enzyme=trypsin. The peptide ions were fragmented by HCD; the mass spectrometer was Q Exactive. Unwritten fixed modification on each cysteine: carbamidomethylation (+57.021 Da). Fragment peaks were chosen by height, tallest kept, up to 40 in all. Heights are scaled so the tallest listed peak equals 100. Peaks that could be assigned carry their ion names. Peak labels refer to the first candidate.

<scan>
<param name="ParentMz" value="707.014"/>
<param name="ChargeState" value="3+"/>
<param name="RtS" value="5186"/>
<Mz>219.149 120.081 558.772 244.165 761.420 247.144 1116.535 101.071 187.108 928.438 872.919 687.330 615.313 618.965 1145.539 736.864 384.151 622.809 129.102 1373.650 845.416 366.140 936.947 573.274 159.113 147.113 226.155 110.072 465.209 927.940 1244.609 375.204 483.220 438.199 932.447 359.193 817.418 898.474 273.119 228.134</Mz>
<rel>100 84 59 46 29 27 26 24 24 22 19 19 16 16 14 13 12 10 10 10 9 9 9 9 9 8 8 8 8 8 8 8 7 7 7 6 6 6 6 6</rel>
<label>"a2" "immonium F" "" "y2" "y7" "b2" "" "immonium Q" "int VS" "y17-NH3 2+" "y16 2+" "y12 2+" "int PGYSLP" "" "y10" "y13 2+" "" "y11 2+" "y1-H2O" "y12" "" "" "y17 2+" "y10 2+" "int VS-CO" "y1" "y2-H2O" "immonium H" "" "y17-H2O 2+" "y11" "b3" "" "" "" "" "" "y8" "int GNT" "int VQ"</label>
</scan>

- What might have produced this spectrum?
  - FVQGNTVEVSCHPGYSLPK (almost certain, 99%)

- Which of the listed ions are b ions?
  b2 and b3.